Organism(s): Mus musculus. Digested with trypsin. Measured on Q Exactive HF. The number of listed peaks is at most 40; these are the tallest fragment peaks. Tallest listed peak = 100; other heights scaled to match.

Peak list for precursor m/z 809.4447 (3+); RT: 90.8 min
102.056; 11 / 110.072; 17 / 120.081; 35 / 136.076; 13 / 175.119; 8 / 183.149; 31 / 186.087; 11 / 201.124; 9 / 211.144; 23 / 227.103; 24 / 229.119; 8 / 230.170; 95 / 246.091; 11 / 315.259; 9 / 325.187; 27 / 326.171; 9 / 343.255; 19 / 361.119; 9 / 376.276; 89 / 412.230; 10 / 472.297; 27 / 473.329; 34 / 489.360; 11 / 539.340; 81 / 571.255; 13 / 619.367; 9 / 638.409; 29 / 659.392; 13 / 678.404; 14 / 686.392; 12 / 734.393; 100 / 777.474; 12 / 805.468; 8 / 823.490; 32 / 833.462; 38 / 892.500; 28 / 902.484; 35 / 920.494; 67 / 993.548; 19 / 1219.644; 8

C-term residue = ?
K = lysine.

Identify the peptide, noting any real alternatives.
(tmt)-LEFDVSPLNMDIGQVYK(tmt) (high, 99%)

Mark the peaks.
376.276 (y1), 539.340 (y2), 638.409 (y3), 823.490 (y5), 343.255 (b1), 472.297 (b2), 619.367 (b3), 734.393 (b4), 833.462 (b5), 920.494 (b6), 902.484 (b6-H2O), 315.259 (a1), 805.468 (a5), 892.500 (a6), 183.149 (internal PL-CO), 186.087 (internal GQ), 201.124 (internal DI-CO), 211.144 (internal PL), 229.119 (internal DI), 246.091 (internal NM), 325.187 (internal PLN), 361.119 (internal NMD), 571.255 (internal PLNMD), 102.056 (E immonium), 120.081 (F immonium), 136.076 (Y immonium), 230.170 (whole tag)

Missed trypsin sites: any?
Missed cleavages: none.

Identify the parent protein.
L-aminoadipate-semialdehyde dehydrogenase-phosphopantetheinyl transferase (Aasdhppt, Q9CQF6), residues 198 to 214.

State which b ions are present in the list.
b1, b2, b3, b4, b5 and b6.

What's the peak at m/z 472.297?
m/z 472.297 represents b2, namely the first 2 residues (LE), charge 1+.